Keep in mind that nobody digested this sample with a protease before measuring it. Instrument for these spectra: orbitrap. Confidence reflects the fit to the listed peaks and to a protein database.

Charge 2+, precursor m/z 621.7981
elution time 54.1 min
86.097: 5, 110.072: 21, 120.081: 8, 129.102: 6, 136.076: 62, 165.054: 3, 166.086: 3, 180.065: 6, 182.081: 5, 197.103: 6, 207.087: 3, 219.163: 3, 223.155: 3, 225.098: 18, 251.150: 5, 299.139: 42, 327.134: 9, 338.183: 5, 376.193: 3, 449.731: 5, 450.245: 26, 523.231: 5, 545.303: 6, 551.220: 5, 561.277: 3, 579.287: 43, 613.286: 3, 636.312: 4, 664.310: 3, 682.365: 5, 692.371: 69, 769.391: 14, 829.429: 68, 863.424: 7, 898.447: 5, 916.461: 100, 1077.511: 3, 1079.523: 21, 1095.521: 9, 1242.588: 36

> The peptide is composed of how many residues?
Residue count: 10.

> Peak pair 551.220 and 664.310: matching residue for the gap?
Delta = 113.090; match: leucine or isoleucine (L/I) (residue mass 113.084).

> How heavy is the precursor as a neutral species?
The neutral mass is 1241.582 Da, from (m/z − 1.00728) × 2.

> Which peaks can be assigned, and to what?
immonium L/I at 86.097, immonium H at 110.072, immonium F at 120.081, immonium Y at 136.076, y1 at 166.086, internal SH-CO at 197.103, internal SH-H2O at 207.087, internal HL-CO at 223.155, internal SH at 225.098, internal HL at 251.150, a2 at 299.139, b2 at 327.134, internal SHL at 338.183, y3-NH3 at 376.193, y8-H2O++ at 449.731, y4 at 450.245, a4 at 523.231, b4 at 551.220, y5-H2O at 561.277, y5 at 579.287, precursor-NH3++ at 613.286, a5 at 636.312, b5 at 664.310, y6 at 692.371, y7 at 829.429, y8-H2O at 898.447, y8 at 916.461, b9 at 1077.511, y9 at 1079.523, precursor at 1242.588

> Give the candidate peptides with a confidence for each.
{"YYSHLEGARF": "99%"}

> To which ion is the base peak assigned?
The ion y8 gives the peak at m/z 916.461; it corresponds to the last 8 residues (SHLEGARF), charge 1+.

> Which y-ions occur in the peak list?
y1, y4, y5, y6, y7, y8 and y9.

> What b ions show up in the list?
b2, b4, b5 and b9.